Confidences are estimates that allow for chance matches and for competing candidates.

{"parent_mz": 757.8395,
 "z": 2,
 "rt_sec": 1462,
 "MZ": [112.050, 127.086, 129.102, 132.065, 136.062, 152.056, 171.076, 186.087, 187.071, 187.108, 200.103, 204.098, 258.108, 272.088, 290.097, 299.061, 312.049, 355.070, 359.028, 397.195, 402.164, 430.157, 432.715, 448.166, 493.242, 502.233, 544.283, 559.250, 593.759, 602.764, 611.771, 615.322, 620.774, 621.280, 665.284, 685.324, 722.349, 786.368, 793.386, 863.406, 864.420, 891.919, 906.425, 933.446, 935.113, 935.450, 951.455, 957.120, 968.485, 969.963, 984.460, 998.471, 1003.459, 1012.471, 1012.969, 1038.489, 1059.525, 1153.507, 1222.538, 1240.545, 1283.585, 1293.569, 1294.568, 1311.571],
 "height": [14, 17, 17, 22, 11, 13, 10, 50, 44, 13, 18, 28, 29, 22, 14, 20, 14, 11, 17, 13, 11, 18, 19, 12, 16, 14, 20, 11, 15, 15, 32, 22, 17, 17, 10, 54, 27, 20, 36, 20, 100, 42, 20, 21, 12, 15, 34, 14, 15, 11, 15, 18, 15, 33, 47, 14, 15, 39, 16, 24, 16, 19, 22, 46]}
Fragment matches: y2-H2O at 186.087, y2-NH3 at 187.071, int(QA) at 200.103, y2 at 204.098, y3-NH3 at 258.108, int(SSD-H2O) at 272.088, int(SSD) at 290.097, b8++ at 397.195, int(DSAQ) at 402.164, b9++ at 432.715, b5 at 493.242, b13-H2O++ at 611.771, b13++ at 620.774, b13++ isotope at 621.280, b7 at 722.349, b8 at 793.386, b9 at 864.420, b10-H2O at 933.446, b10 at 951.455, b11 at 1038.489, b12 at 1153.507, b13-H2O at 1222.538, b13 at 1240.545, a14 at 1283.585, b14-H2O at 1293.569, b14-NH3 at 1294.568, b14 at 1311.571
Peptide matches:
* KGGSYTQAASSDSAQG, probability 99%
Calculated monoisotopic mass: 1513.6645 Da
Matched intensity: 52%
Bond coverage: 9 of 15
From protein: HLA class I histocompatibility antigen, A alpha chain (HLA-A, P04439)
Protein's organism: Homo sapiens
Observed mass: 1513.664 Da

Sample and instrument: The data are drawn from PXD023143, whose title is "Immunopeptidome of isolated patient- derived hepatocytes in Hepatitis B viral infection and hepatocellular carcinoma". This sample is of Homo sapiens origin. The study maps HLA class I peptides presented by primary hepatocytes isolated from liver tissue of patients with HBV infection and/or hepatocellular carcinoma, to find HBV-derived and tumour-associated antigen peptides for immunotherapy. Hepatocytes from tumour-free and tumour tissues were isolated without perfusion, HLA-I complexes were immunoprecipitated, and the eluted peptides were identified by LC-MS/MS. The sample: extract: HLA-I bound peptides (immunoprecipitation). These peptides were analyzed without prior protease digestion. Fragment spectra were generated by HCD and measured on Orbitrap Fusion Lumos.